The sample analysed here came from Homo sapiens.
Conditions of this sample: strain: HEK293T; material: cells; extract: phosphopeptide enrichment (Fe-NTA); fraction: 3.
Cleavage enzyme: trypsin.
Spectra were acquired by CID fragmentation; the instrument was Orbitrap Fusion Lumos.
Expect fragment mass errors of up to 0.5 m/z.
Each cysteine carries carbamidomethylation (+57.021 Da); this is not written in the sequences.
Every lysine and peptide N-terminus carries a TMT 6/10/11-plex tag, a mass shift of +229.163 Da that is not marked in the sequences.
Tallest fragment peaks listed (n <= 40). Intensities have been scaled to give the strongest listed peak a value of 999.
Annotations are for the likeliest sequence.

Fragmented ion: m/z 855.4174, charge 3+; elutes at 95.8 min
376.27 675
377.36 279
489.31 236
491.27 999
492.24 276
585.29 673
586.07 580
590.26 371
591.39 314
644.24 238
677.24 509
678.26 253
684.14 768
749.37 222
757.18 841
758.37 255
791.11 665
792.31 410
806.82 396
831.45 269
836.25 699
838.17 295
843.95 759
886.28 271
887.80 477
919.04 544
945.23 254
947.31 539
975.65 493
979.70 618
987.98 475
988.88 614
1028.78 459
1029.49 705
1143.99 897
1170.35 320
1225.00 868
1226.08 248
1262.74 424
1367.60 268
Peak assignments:
ion	m/z
y1 +K	376.27
y2 +D	491.27
y3 +V	590.26
y4 +S	677.24
b4	644.24
b6 +IE	886.28
b10++	684.14
b13++ +EDY	887.80
b15++ +NS	987.98
b9-H3PO4++	585.29
b13-H3PO4++	838.17
b5 or b12-H3PO4++	757.18
y5 or y12-H3PO4++	791.11
y2 13C	492.24
y4 13C	678.26
Leading candidate: ISDVIEDS(ph)VVEDYNSVDK (0.85)
Modifications: phosphorylation on S8
Mass error: -1.7 ppm
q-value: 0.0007
Protein match: Pogo transposable element with ZNF domain (POGZ, Q7Z3K3)
Precursor neutral mass: 2563.230 Da
Order not shown by the fragments: I1-V4, I5-E6, D7-V10, E11-Y13